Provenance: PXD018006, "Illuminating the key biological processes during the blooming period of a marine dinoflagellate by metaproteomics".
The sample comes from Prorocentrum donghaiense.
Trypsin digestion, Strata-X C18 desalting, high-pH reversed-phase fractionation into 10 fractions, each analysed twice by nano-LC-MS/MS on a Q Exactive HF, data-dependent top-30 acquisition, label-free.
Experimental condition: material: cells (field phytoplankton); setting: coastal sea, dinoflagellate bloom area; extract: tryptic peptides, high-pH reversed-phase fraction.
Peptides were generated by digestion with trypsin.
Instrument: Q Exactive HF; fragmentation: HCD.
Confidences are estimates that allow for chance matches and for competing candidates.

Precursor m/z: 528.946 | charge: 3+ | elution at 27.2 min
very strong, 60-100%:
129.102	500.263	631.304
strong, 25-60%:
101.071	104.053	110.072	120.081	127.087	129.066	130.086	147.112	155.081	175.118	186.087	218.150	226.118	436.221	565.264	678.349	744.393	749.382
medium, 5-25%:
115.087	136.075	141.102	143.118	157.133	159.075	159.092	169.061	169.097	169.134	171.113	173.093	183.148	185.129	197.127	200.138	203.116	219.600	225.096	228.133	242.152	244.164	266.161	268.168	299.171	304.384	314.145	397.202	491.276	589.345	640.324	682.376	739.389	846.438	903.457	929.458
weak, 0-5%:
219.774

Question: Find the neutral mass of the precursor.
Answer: 1583.816 Da; that is (m/z − 1.00728) times 3.

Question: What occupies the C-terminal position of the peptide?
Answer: Residue: lysine (K).

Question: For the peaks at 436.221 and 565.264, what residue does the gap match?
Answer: It works out to 129.043, which fits glutamate (E) (residue mass 129.043).

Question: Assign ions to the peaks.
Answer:
104.053: Imm-M
110.072: Imm-H
129.102: y1-H2O
130.086: y1-NH3
147.112: y1
200.138: y2-H2O
218.150: y2
226.118: internal GPA
266.161: b2
436.221: y4
565.264: y5
678.349: y6
682.376: b6
739.389: b7
749.382: y7
846.438: y8
903.457: y9

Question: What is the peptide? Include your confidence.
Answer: {"KHSVMVGPALESMAK": "confident, 99%"}